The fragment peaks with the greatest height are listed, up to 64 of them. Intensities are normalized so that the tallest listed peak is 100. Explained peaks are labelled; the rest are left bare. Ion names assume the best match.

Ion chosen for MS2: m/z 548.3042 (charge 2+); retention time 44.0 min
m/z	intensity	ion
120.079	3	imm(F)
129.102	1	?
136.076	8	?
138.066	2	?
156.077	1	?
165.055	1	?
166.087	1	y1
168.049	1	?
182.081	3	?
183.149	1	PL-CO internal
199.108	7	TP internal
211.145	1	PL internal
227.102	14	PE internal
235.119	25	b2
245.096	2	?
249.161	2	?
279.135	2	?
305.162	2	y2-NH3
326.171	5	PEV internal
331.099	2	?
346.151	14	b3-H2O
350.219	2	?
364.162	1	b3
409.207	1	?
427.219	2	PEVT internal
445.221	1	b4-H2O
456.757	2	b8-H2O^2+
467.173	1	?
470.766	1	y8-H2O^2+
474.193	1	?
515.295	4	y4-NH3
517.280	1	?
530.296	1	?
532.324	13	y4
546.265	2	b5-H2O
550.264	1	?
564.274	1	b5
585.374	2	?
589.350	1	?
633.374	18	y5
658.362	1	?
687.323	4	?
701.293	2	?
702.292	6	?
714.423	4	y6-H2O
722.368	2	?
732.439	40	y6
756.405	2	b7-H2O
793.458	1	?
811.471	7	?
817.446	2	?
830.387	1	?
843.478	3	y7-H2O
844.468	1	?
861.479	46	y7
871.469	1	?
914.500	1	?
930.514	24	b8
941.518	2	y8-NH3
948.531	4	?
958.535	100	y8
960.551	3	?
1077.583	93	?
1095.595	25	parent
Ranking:
1. HPEVTPLRF: 99%
Modified residues: none
Explained intensity: 68%
Backbone bonds with an ion: 6 of 8
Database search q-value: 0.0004
From protein: General transcription and DNA repair factor IIH helicase subunit XPD (ERCC2, P18074)
Position in protein: 118-126
Taxon: Homo sapiens

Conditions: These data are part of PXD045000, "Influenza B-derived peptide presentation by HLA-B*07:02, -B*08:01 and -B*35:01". Source organism: Homo sapiens. The study identifies influenza B virus peptides presented by HLA-B*07:02, -B*08:01 and -B*35:01, using C1R B-lymphoblastoid cells transfected with each allele, infected with influenza B or left uninfected, and profiling HLA class I immunopeptidomes. This deposit holds the uninfected C1R.B*07:02 and C1R.B*35:01 samples, each split into 9 peptide fraction pools. Recorded for this sample: strain: C1R.B*35:01; material: B-lymphoblastoid cells; genotype: transfected with HLA-B*35:01; treatment: uninfected; extract: HLA class I peptides immunopurified with W6/32 antibody; fraction: pool 2. The peptides were not produced by a protease digestion step. Measurements were performed with Q Exactive as the instrument.